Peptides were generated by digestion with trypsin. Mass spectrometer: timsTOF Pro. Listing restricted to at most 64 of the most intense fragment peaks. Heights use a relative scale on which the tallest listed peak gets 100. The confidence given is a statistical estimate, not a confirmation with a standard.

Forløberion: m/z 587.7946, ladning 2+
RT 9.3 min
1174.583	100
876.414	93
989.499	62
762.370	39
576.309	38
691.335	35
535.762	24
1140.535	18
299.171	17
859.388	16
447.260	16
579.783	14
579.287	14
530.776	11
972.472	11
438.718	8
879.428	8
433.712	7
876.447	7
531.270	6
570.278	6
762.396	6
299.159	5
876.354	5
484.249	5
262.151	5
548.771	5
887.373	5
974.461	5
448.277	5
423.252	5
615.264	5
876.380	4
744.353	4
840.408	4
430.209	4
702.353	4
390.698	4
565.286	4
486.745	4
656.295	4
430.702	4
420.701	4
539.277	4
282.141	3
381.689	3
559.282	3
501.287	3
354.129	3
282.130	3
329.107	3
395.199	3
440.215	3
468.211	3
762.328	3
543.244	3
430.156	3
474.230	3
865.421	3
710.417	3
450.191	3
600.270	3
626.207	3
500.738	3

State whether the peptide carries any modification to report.
Nope.

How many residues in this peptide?
11 residues.

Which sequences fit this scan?
NALNADEGKSR (very strong, 99%)

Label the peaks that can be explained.
262.151 -> y2, 282.141 -> b3-NH3, 299.171 -> b3, 381.689 -> y7++, 395.199 -> b4-H2O, 430.156 -> int. NADE, 484.249 -> b5, 486.745 -> y9-NH3++, 500.738 -> b10++, 530.776 -> y10++, 559.282 -> y5-NH3, 576.309 -> y5, 691.335 -> y6, 762.370 -> y7, 859.388 -> y8-NH3, 876.414 -> y8, 972.472 -> y9-NH3, 989.499 -> y9, 1174.583 -> prec

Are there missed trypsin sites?
1, located after K9.

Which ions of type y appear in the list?
y2, y5, y6, y7, y8, y9 and y10.

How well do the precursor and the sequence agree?
A theoretical m/z of 587.7942 puts the error at +0.7 ppm.

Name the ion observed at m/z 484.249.
That's b5 at m/z 484.249, in other words the first 5 residues (NALNA), charge 1+.